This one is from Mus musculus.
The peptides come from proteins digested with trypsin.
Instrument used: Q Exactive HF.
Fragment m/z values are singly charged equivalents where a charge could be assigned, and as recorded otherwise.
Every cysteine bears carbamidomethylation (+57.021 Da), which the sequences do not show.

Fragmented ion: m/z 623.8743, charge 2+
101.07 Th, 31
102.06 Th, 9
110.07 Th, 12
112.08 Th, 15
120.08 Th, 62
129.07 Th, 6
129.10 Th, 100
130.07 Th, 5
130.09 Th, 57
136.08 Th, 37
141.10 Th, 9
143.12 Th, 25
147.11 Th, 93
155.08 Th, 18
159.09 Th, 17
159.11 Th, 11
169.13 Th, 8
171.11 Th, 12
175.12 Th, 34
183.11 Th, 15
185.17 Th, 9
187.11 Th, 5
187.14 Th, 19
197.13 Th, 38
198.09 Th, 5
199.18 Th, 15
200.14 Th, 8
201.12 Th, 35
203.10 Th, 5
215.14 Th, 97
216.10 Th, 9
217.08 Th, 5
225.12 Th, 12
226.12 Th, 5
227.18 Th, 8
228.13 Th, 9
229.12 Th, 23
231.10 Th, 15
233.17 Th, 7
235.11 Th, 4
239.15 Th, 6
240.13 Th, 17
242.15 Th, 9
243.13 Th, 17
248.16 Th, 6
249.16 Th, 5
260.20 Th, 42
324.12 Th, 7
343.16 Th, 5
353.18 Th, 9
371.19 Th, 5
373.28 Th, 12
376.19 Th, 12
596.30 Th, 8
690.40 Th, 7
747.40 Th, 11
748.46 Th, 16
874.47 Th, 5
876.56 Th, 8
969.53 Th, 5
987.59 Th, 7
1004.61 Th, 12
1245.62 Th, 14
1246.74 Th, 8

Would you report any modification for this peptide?
No, there is none to report.

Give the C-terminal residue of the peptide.
Lysine, written K.

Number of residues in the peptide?
10 residues.

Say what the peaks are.
147.11: y1 +K; 260.20: y2 +L; 373.28: y3 +L; 748.46: y6 +DFL; 876.56: y7 +K; 1004.61: y8 +Q; 243.13: b2 +EI; 371.19: b3 +Q; 874.47: b7; 129.10: y1-H2O; 130.09: y1-NH3; 987.59: y8-NH3; 225.12: b2-H2O; 353.18: b3-H2O; 596.30: b5-H2O; 969.53: b8-H2O; 102.06: a1; 215.14: a2; 1246.74: p; 199.18: internal LL-CO; 227.18: internal LL; 242.15: internal IQ; 376.19: internal DFL; 101.07: immonium Q; 120.08: immonium F

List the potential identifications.
1. EIQKDFLLLK [0.99]

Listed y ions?
y1, y2, y3, y6, y7 and y8.

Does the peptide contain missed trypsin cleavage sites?
Missed sites: 1, after K4.

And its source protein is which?
DEAH (Asp-Glu-Ala-His) box polypeptide 37 (Dhx37, Q6NZL1), residues 352 to 361.